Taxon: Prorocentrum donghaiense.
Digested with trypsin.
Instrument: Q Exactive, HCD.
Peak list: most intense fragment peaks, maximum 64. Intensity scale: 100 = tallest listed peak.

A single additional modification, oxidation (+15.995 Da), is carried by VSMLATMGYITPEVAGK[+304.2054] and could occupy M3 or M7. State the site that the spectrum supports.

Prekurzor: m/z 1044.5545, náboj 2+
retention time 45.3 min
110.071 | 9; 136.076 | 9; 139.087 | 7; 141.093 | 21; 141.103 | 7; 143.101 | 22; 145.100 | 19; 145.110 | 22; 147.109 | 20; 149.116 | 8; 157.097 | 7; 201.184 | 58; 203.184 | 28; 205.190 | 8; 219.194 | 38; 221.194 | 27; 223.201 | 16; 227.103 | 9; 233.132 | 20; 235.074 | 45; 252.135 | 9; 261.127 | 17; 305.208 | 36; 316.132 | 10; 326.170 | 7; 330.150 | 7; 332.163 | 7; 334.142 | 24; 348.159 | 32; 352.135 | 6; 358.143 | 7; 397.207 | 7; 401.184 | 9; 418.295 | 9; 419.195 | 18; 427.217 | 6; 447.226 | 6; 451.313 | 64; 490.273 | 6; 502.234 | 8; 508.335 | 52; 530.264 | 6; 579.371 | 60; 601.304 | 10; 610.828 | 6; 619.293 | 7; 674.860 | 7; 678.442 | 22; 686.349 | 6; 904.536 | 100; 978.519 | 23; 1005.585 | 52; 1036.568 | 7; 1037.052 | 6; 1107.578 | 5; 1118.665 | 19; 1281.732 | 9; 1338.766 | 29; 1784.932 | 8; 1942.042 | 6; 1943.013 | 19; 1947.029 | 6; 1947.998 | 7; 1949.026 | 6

Putting the modification on M3 matches b3 at 334.142 and b4 at 447.226; putting it on M7 does not. M3 carries the modification: VSM[+15.9949]LATMGYITPEVAGK[+304.2054].

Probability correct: 99%
Marked peaks:
imm Y 136.08
b3-H2O 316.13
int(PEV) 326.17
int(SM[+15.9949]L-H2O) 330.15
int(M[+15.9949]LA) 332.16
b3 334.14
int(SM[+15.9949]L) 348.16
int(PEVA) 397.21
int(SM[+15.9949]LA) 419.20
int(TPEV) 427.22
b4 447.23
y1 451.31
y2 508.34
y3 579.37
b6-H2O 601.30
y4 678.44
b7-CH4SO 686.35
y6 904.54
y7 1005.59
y8 1118.67
y9 1281.73
y10 1338.77